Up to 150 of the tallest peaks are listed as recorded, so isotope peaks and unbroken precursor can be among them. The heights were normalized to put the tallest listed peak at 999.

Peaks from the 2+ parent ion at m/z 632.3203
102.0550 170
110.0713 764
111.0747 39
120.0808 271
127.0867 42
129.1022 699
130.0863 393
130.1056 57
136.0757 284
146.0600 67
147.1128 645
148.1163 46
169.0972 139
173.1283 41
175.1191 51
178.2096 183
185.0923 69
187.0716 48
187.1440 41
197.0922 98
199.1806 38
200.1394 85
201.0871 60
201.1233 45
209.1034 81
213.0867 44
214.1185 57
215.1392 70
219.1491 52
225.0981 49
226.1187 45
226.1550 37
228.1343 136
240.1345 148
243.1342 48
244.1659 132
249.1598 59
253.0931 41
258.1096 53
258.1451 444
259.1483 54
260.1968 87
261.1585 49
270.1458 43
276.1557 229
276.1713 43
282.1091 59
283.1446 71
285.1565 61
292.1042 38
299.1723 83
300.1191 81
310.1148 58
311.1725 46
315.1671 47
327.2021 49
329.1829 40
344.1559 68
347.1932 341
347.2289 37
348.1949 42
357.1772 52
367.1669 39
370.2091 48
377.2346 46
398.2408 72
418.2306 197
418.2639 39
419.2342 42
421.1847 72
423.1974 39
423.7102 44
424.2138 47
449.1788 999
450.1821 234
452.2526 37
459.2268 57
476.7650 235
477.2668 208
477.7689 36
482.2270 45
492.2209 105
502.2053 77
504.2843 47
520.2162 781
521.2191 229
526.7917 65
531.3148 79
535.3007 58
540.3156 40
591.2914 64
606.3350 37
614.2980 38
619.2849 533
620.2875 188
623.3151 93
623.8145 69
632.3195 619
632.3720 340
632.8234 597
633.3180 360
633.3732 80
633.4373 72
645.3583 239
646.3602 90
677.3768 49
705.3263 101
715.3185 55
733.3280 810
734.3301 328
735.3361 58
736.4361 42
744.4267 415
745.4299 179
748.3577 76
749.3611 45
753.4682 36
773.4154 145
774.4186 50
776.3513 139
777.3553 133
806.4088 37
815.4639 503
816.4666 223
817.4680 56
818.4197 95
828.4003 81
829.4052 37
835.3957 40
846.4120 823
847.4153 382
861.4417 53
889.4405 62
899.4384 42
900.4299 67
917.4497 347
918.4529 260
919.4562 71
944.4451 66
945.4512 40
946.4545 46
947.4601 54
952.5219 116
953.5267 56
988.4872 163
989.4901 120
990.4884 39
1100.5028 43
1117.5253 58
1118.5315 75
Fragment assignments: none
Likeliest peptide: unassigned
Measured neutral mass: 1262.626 Da

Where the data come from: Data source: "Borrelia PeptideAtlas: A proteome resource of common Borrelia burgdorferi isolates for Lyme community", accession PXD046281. The sample was taken from Borreliella burgdorferi.